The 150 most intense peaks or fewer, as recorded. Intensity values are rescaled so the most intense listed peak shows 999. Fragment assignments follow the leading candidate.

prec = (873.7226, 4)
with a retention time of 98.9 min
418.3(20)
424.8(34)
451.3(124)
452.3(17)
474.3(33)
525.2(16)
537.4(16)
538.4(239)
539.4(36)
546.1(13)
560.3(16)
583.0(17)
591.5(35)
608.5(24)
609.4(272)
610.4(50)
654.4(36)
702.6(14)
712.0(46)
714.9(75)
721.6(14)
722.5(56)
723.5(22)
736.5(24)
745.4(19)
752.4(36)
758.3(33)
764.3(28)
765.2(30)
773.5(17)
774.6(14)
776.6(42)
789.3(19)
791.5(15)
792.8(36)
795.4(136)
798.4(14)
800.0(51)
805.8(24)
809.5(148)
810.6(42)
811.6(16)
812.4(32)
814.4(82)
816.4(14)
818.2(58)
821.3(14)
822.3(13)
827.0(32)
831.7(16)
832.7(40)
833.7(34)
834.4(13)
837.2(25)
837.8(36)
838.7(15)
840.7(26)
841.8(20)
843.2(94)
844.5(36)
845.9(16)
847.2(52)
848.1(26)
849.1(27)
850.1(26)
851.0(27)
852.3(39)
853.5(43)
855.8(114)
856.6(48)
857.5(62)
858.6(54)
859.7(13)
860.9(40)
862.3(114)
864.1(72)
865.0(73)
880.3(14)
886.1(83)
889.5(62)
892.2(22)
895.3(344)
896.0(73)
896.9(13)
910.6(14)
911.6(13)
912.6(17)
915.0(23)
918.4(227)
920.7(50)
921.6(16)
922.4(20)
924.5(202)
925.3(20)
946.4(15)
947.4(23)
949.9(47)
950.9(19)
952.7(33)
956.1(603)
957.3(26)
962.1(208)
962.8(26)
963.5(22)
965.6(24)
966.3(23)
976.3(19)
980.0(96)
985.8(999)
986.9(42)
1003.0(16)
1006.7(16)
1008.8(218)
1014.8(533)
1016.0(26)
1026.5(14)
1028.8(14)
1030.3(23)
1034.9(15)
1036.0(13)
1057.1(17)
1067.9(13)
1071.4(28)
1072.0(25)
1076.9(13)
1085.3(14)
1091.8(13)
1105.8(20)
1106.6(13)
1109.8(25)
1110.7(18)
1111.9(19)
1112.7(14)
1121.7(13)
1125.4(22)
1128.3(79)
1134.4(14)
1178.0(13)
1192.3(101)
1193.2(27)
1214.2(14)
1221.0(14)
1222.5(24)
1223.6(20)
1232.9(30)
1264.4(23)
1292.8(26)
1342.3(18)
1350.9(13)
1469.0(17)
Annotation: 451.3 -> y1, 538.4 -> y2, 609.4 -> y3, 722.5 -> y4, 809.5 -> y5, 965.6 -> y7, 1109.8 -> y9, 892.2 -> y12++, 920.7 -> y13++, 827.0 -> b12++, 855.8 -> b13++, 1192.3 -> b16++, 795.4 -> b16+++, 814.4 -> b17+++, 1292.8 -> b19++, 862.3 -> b19+++, 895.3 -> b20+++, 924.5 -> b21+++, 985.8 -> b23+++, 1014.8 -> b24+++, 956.1 -> b22-H2O+++, 843.2 -> b18+++ or y20-H2O+++, 962.1 -> b22+++ or y14-H2O++, 452.3 -> y1 M+1, 539.4 -> y2 M+1, 610.4 -> y3 M+1, 723.5 -> y4 M+1, 810.6 -> y5 M+1, 1110.7 -> y9 M+1
Call: [TMTpro]-GH[Carbamidomethyl]YEVTGSDDETGK[TMTpro]LQGSGVSLASK[TMTpro] (prob. 65%); else [TMTpro]-GHYE[Carbamidomethyl]VTGSDDETGK[TMTpro]LQGSGVSLASK[TMTpro] (prob. 5%)
Observed mass: 3490.861 Da

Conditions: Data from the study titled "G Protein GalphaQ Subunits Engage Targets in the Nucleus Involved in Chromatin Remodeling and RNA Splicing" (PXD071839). This sample is of Homo sapiens origin. Sample details: strain: HEK293A; material: cells; extract: streptavidin pulldown of biotinylated proteins; multiplexed conditions: Galphaq(Q209L)-TurboID, Galphaq(wild type)-TurboID, TurboID-CaaX control. Digestion was done with trypsin. Instrument: Orbitrap Fusion, CID. Expect fragment mass errors of up to 0.5 m/z.